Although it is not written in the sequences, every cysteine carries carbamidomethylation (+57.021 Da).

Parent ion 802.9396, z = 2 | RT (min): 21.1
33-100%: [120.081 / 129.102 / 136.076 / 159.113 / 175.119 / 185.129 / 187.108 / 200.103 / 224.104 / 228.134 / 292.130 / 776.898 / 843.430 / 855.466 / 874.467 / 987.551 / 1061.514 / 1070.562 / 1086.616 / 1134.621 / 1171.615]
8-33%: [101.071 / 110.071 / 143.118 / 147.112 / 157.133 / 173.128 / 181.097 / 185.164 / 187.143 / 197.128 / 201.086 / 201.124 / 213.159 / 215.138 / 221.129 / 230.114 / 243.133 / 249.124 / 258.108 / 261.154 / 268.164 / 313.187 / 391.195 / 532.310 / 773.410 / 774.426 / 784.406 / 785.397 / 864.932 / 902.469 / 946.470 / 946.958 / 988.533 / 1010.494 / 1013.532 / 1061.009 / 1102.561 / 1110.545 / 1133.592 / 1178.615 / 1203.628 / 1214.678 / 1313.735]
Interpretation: YQVQVITGTPLTER
Posterior probability: 0.99
Next best: none found
Modified residues: none; Molecular formula: C71H117N19O23; Calculated monoisotopic mass: 1603.8570 Da; Precursor mass error: +4.8 ppm; Share of listed intensity explained: 28%; Cleavages seen: 7 of 13; Protein match: NodB homology domain-containing protein (VC_0239, Q9KVA7); Protein positions: 200-213; Organism: Vibrio cholerae; Stretches of unproven order: Y1-Q2, G8-E13
Ions assigned:
- 175.119: y1
- 773.410: y7
- 874.467: y8
- 987.551: y9
- 1086.616: y10
- 1214.678: y11
- 1313.735: y12
- 292.130: b2
- 391.195: b3
- 1070.562: b10-NH3
- 101.071: Q immonium
- 136.076: Y immonium

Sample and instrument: In terms of species, the sample is from Vibrio cholerae O1 biovar El Tor str. N16961. The sample: strain: N16961; material: membrane fraction; fraction: gel band 10. The proteins had been digested by trypsin. The instrument was Orbitrap Fusion Lumos.